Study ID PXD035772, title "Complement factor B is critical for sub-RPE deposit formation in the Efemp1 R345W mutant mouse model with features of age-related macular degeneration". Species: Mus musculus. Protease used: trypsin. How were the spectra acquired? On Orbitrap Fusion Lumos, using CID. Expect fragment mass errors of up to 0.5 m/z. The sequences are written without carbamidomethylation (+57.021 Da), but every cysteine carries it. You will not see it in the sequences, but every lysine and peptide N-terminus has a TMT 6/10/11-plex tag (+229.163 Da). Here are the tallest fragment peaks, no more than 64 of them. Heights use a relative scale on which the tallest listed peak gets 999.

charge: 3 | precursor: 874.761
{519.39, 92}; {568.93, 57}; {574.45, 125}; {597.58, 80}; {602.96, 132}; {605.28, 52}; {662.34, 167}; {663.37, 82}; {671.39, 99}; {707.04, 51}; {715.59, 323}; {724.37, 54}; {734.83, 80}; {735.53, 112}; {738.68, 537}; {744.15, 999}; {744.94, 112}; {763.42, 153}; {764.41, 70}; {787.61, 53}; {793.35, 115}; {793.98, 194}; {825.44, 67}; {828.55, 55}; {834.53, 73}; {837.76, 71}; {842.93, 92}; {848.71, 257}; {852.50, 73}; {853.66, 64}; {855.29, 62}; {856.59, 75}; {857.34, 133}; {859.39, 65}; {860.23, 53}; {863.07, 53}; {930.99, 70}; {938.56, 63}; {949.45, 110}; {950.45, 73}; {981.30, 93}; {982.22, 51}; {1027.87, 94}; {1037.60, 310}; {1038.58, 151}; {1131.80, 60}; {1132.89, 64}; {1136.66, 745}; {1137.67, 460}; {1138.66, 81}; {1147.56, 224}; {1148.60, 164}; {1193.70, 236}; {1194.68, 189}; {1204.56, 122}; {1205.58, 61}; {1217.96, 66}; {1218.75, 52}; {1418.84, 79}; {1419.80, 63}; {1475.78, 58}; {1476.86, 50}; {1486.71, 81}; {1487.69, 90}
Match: TGP(+15.99)P(+15.99)GPP(+15.99)GVVGPQGPTGETGPM(+15.99)GER
P(correct): 0.20
Other possibilities: TGP(+15.99)P(+15.99)GPP(+15.99)GVVGPQGPTGETGP(+15.99)MGER (confidence 0.10)
Localization is not certain.
Observed mass: 2621.261 Da
Peak assignments for the first candidate:
519.39 → b9++
574.45 → y11++
597.58 → b11++
602.96 → y12++
605.28 → y5+
662.34 → y6+
663.37 → y6+ isotope
671.39 → b5+
715.59 → y14++
734.83 → y15-H2O++
738.68 → b14++
744.15 → y15++
763.42 → y7+
764.41 → y7+ isotope
793.35 → y16++
828.55 → b16-H2O++
842.93 → y17++
938.56 → b8+
949.45 → y9+
950.45 → y9+ isotope
981.30 → b19++
1037.60 → b9+
1038.58 → b9+ isotope
1131.80 → b22++
1136.66 → b10+
1137.67 → b10+ isotope
1147.56 → y11+
1148.60 → y11+ isotope
1193.70 → b11+
1194.68 → b11+ isotope
1204.56 → y12+
1205.58 → y12+ isotope
1418.84 → b13+
1419.80 → b13+ isotope
1475.78 → b14+
1476.86 → b14+ isotope
1486.71 → y15+
1487.69 → y15+ isotope